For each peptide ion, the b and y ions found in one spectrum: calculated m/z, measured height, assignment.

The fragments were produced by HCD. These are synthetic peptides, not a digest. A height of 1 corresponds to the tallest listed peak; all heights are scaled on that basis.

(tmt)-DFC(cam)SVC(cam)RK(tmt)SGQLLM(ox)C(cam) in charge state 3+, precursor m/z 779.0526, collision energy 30
  179.05 [1.00] = y1
  326.08 [0.42] = y2
  345.20 [0.75] = b1
  492.27 [0.08] = b2
  652.30 [0.08] = b3
  739.33 [0.08] = b4
  749.38 [0.17] = y10++
  838.40 [0.08] = b5
  892.45 [0.42] = b11++
  948.99 [0.33] = b12++
  995.98 [0.08] = y14++
  1005.54 [0.33] = b13++

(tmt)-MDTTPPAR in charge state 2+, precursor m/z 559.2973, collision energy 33
  175.12 [1.00] = y1
  361.21 [0.18] = b1
  440.26 [0.31] = y4
  476.24 [0.85] = b2
  577.29 [0.17] = b3
  642.36 [0.91] = y6
  678.33 [0.99] = b4
  757.38 [0.28] = y7
  943.48 [0.27] = b7

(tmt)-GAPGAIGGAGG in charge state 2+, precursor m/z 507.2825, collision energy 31
  133.06 [0.11] = y2
  204.10 [0.07] = y3
  261.12 [0.03] = y4
  318.14 [0.07] = y5
  358.23 [0.10] = b2
  431.22 [0.02] = y6
  512.30 [0.08] = b4
  583.34 [1.00] = b5
  696.42 [0.25] = b6
  753.45 [0.12] = b7
  810.47 [0.18] = b8
  881.50 [0.02] = b9

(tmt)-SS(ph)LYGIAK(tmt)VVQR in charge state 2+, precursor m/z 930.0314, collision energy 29
  175.12 [1.00] = y1
  303.18 [0.32] = y2
  317.20 [0.73] = b1
  402.25 [0.48] = y3
  484.20 [0.45] = b2
  501.31 [0.44] = y4
  550.36 [0.14] = y8++
  631.89 [0.14] = y9++
  688.43 [0.52] = y10++
  760.35 [0.58] = b4
  771.93 [0.14] = y11++
  817.37 [0.16] = b5
  842.98 [0.19] = b11++
  858.57 [0.33] = y5
  1001.49 [0.16] = b7
  1042.69 [0.19] = y7
  1099.71 [0.98] = y8
  1262.78 [0.82] = y9
  1375.86 [0.80] = y10
  1684.94 [0.17] = b11

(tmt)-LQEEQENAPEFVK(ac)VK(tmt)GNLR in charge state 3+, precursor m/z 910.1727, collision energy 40
  175.12 [0.53] = y1
  288.20 [0.10] = y2
  343.25 [0.90] = b1
  459.27 [0.29] = y4
  471.31 [1.00] = b2
  543.35 [0.10] = y7++
  592.89 [0.10] = y8++
  600.36 [0.92] = b3
  666.42 [0.16] = y9++
  729.40 [0.97] = b4
  779.47 [0.23] = y11++
  816.53 [0.23] = y5
  857.46 [0.58] = b5
  915.59 [0.23] = y6
  986.50 [0.46] = b6
  1085.70 [0.31] = y7
  1100.54 [0.49] = b7
  1171.58 [0.21] = b8
  1184.77 [0.23] = y8
  1331.84 [0.15] = y9
  1557.93 [0.26] = y11

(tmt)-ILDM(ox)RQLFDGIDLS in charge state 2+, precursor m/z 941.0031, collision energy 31
  219.13 [0.03] = y2
  343.25 [0.22] = b1
  456.34 [0.09] = b2
  558.33 [0.04] = b7++
  571.37 [0.84] = b3
  631.86 [0.06] = b8++
  689.37 [1.00] = b9++
  717.88 [0.11] = b10++
  718.40 [0.04] = b4
  766.36 [0.02] = y7
  774.43 [0.16] = b11++
  831.94 [0.98] = b12++
  879.45 [0.01] = y8
  888.48 [0.28] = b13++
  1115.64 [0.01] = b7
  1163.61 [0.02] = y10
  1262.71 [0.02] = b8
  1310.64 [0.12] = y11
  1377.74 [0.01] = b9
  1538.75 [0.02] = y13
  1662.87 [0.01] = b12

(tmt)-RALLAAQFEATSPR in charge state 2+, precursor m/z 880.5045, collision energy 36
  175.12 [0.53] = y1
  272.17 [0.46] = y2
  359.20 [0.19] = y3
  386.27 [0.64] = b1
  457.31 [0.11] = b2
  460.25 [0.07] = y4
  477.31 [0.41] = b7++
  531.29 [1.00] = y5
  550.84 [0.23] = b8++
  570.39 [0.09] = b3
  615.36 [0.77] = b9++
  650.88 [0.45] = b10++
  683.48 [0.14] = b4
  701.41 [0.11] = b11++
  744.92 [0.11] = b12++
  754.51 [0.10] = b5
  793.45 [0.18] = b13++
  807.40 [0.08] = y7
  825.55 [0.10] = b6
  935.46 [0.09] = y8
  953.61 [0.17] = b7
  1006.50 [0.23] = y9
  1077.53 [0.38] = y10
  1100.68 [0.15] = b8
  1190.62 [0.32] = y11
  1229.72 [0.54] = b9
  1300.76 [0.19] = b10
  1303.70 [0.24] = y12
  1374.74 [0.68] = y13
  1401.81 [0.11] = b11
  1488.84 [0.11] = b12

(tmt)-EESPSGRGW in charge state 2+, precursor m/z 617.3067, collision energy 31
  205.10 [0.15] = y1
  262.12 [0.34] = y2
  359.21 [0.31] = b1
  418.22 [0.03] = y3
  475.24 [0.06] = y4
  486.75 [1.00] = b7++
  488.26 [0.48] = b2
  515.26 [0.22] = b8++
  575.29 [0.53] = b3
  659.33 [0.30] = y6
  746.36 [0.66] = y7
  759.37 [0.27] = b5
  816.39 [0.25] = b6
  875.40 [0.49] = y8

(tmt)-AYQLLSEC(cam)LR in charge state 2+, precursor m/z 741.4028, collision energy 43
  175.12 [0.88] = y1
  288.20 [0.17] = y2
  301.21 [0.90] = b1
  448.23 [0.39] = y3
  464.27 [0.50] = b2
  577.28 [0.06] = y4
  592.33 [1.00] = b3
  664.31 [0.16] = y5
  705.41 [0.64] = b4
  777.39 [0.16] = y6
  818.50 [0.24] = b5
  890.48 [0.15] = y7
  905.53 [0.11] = b6
  1018.53 [0.10] = y8
  1034.57 [0.09] = b7
  1181.60 [0.16] = y9
  1194.60 [0.03] = b8

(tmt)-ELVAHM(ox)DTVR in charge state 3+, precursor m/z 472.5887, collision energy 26
  175.12 [0.18] = y1
  274.19 [0.02] = y2
  319.15 [0.02] = y5++
  359.21 [0.06] = b1
  375.24 [0.13] = y3
  387.68 [0.49] = y6++
  390.23 [0.64] = b5++
  423.20 [0.13] = y7++
  463.75 [0.31] = b6++
  490.26 [0.39] = y4
  521.27 [0.16] = b7++
  529.28 [0.02] = y9++
  571.37 [0.37] = b3
  571.79 [0.06] = b8++
  621.32 [0.08] = b9++
  637.30 [0.58] = y5
  642.40 [1.00] = b4
  774.36 [0.09] = y6
  779.46 [0.02] = b5
  845.39 [0.03] = y7

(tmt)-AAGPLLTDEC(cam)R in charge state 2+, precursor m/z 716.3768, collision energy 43
  175.12 [0.64] = y1
  301.21 [0.86] = b1
  335.15 [0.79] = y2
  372.24 [0.52] = b2
  429.27 [0.75] = b3
  464.19 [1.00] = y3
  526.32 [0.11] = b4
  579.22 [0.11] = y4
  639.40 [0.80] = b5
  680.27 [0.12] = y5
  752.49 [0.20] = b6
  793.35 [0.11] = y6
  853.53 [0.04] = b7
  968.56 [0.20] = b8
  1003.49 [0.12] = y8
  1060.51 [0.17] = y9
  1097.60 [0.04] = b9
  1131.55 [0.15] = y10